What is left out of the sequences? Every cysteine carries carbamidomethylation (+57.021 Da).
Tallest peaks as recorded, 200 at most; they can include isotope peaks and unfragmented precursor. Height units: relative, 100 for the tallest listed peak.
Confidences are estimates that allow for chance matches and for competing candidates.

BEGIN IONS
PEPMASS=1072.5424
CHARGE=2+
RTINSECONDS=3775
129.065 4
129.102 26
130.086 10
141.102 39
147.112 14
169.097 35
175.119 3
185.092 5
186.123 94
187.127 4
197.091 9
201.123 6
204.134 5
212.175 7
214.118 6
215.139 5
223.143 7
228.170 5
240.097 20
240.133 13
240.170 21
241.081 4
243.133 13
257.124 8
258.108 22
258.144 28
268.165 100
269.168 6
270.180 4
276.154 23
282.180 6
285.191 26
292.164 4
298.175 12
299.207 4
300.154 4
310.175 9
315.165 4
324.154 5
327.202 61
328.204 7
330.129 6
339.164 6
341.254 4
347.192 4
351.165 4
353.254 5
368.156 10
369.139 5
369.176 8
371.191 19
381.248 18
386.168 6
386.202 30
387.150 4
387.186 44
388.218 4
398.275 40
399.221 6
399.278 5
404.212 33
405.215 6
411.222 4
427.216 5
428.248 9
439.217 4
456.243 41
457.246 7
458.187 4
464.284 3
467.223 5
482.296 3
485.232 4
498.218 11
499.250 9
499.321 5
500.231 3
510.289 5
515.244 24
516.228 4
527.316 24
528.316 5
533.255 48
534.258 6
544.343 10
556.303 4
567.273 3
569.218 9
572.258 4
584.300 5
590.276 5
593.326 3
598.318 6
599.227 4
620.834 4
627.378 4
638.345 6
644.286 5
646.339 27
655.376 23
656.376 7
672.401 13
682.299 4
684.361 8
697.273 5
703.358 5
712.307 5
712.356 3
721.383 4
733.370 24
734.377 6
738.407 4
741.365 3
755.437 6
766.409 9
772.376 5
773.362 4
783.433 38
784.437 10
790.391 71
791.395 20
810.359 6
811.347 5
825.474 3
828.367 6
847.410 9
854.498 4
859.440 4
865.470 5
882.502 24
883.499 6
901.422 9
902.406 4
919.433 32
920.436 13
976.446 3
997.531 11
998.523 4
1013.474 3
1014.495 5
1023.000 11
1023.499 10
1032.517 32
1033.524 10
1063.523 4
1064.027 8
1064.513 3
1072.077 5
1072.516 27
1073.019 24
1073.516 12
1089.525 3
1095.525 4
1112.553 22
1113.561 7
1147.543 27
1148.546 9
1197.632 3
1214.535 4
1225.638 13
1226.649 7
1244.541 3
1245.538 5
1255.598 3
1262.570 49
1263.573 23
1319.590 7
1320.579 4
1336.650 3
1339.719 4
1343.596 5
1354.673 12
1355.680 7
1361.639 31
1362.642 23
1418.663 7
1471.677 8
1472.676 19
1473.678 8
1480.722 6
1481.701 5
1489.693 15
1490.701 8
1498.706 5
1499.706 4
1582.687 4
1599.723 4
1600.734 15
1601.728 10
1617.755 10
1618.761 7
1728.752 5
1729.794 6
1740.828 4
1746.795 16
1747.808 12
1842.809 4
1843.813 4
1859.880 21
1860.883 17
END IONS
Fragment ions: 147.112 y1+ +K, 276.154 y2+ +E, 404.212 y3+ +Q, 533.255 y4+ +E, 646.339 y5+ +L, 733.370 y6+ +S, 790.391 y7+ +G, 919.433 y8+ +E, 1032.517 y9+ +L, 1147.543 y10+ +D, 1262.570 y11+ +D, 1361.639 y12+ +V, 1489.693 y13+ +Q, 1617.755 y14+ +Q, 1746.795 y15+ +E, 1859.880 y16+ +L, 285.191 b2+ +[Carbamyl]-IK, 398.275 b3+ +L, 527.316 b4+ +E, 655.376 b5+ +Q, 783.433 b6+ +Q, 882.502 b7+ +V, 997.531 b8+ +D, 1112.553 b9+ +D, 1225.638 b10+ +L, 1354.673 b11+ +E, 130.086 y1-NH3+, 258.144 y2-H2O+, 386.202 y3-H2O+, 387.186 y3-NH3+, 515.244 y4-H2O+, 516.228 y4-NH3+, 772.376 y7-H2O+, 773.362 y7-NH3+, 901.422 y8-H2O+, 902.406 y8-NH3+, 1245.538 y11-NH3+, 1471.677 y13-H2O+, 1472.676 y13-NH3+, 1600.734 y14-NH3+, 268.165 b2-NH3+, 381.248 b3-NH3+, 510.289 b4-NH3+, 638.345 b5-NH3+, 766.409 b6-NH3+, 865.470 b7-NH3+, 1095.525 b9-NH3+, 1480.722 b13-H2O+, 1481.701 b13-NH3+, 129.102 a1+, 499.321 a4+, 627.378 a5+, 755.437 a6+, 1063.523 parent-H2O++, 1064.027 parent-NH3++, 201.123 int SL, 215.139 int LE-CO, 240.097 int EQ-H2O, 243.133 int LE, 257.124 int QQ, 258.108 int EQ, 300.154 int LEG, 330.129 int VDD, 368.156 int EQQ-H2O, 369.139 int EQE-H2O, 371.191 int LEQ, 386.168 int EQQ, 387.150 int EQE, 458.187 int QVDD, 485.232 int EQQV, 499.250 int LEQQ, 500.231 int LEQE, 269.168 b2-NH3+ M+1, 399.278 b3+ M+1, 405.215 y3+ M+1, 528.316 b4+ M+1, 534.258 y4+ M+1, 656.376 b5+ M+1, 734.377 y6+ M+1, 784.437 b6+ M+1, 791.395 y7+ M+1, 883.499 b7+ M+1, 920.436 y8+ M+1, 1033.524 y9+ M+1, 1113.561 b9+ M+1, 1148.546 y10+ M+1, 1226.649 b10+ M+1, 1263.573 y11+ M+1, 1355.680 b11+ M+1, 1362.642 y12+ M+1, 1473.678 y13-NH3+ M+1, 1490.701 y13+ M+1, 1601.728 y14-NH3+ M+1, 1618.761 y14+ M+1, 1747.808 y15+ M+1, 1860.883 y16+ M+1
Ranking:
1) [Carbamyl]-IKLEQQVDDLEGSLEQEK (99%)
Chemical formula: C90H150N24O36
Calculated monoisotopic mass: 2143.0645 Da
Cleavages seen: 16 of 17

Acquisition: The sample was prepared from Homo sapiens. The sample: clinical group: histologically normal; time: adult; material: heart; extract: SDS-PAGE gel protein fractionation; method: gel fractionation, LTQ Orbitrap Elite; fraction: 06. Peptides were generated by digestion with trypsin. The method of fragmentation was HCD.